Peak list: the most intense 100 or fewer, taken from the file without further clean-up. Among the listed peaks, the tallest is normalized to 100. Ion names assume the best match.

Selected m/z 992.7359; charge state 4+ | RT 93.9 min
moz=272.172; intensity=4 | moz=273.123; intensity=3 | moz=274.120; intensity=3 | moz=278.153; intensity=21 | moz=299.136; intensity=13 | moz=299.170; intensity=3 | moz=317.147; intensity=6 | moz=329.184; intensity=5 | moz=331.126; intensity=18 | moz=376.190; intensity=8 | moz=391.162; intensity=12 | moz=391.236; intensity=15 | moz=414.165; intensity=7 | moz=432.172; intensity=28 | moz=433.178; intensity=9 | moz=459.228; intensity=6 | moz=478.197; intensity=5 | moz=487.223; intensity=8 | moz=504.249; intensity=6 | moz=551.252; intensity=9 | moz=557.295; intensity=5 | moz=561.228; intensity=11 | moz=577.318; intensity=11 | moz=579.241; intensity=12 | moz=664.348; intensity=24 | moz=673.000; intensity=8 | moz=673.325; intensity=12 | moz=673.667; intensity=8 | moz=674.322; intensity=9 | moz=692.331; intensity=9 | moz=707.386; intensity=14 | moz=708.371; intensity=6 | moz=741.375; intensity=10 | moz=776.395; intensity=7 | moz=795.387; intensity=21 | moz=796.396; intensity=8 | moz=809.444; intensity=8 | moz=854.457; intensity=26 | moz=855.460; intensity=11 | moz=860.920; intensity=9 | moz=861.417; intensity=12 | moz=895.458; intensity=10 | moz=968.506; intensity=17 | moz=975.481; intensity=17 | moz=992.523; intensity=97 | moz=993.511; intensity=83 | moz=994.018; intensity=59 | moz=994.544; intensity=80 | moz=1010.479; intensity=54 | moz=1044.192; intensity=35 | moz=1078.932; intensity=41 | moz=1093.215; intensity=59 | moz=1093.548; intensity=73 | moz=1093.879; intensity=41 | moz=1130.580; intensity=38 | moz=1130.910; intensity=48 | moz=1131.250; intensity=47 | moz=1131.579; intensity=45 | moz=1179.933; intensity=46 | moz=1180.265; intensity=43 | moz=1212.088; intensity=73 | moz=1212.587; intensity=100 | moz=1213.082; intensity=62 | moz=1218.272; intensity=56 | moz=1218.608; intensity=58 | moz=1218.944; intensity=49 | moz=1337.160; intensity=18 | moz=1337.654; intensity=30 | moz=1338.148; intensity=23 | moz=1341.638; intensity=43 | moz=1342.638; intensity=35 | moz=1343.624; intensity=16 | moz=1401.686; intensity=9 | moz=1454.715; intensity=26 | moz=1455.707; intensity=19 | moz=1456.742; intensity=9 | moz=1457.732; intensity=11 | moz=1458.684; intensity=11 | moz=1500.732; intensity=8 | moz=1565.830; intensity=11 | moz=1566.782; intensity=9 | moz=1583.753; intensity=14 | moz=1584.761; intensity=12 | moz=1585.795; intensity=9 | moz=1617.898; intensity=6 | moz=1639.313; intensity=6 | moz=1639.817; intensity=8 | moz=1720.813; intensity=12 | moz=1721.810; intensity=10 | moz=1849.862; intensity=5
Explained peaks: 274.12 SW internal, 278.15 y2, 299.14 b3-H2O, 317.15 b3, 329.18 SQL internal, 331.13 SQD internal, 376.19 DFL internal, 391.16 QDF internal, 391.24 y3, 414.17 b4-H2O, 432.17 b4, 433.18 b4 M+1, 478.20 SQDF internal, 504.25 QDFL internal, 561.23 b5-H2O, 577.32 y4, 579.24 b5, 664.35 y5, 692.33 b6, 795.39 y6, 796.40 y6 M+1, 860.92 y14^2+, 861.42 y14^2+ M+1, 895.46 b15^2+, 1010.48 y8, 1130.58 y28^3+, 1130.91 y28^3+ M+1, 1131.25 y28^3+ M+2, 1131.58 y28^3+ M+3, 1212.09 y20^2+, 1212.59 y20^2+ M+1, 1213.08 y20^2+ M+2, 1337.16 y22^2+, 1337.65 y22^2+ M+1, 1338.15 y22^2+ M+2, 1341.64 y11, 1342.64 y11 M+1, 1454.72 y12, 1455.71 y12 M+1, 1457.73 y24^2+, 1583.75 y13, 1584.76 y13 M+1, 1720.81 y14, 1721.81 y14 M+1, 1849.86 y15
Interpretation: TSQDFLFSQLQHLPFSNKEHEISMLSQMSWLMK
Certainty: very high, 99%
Theoretical neutral mass: 3966.9107 Da
Mass error: +1.0 ppm
Backbone bonds with an ion: 19 of 32

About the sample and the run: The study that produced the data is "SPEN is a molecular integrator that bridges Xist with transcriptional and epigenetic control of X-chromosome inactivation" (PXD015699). The sample under study is from Mus musculus. Sample conditions: material: nuclear extract; extract: GFP-trap immunoprecipitate. Proteolytic enzyme: trypsin. Instrument: Q Exactive HF-X, HCD.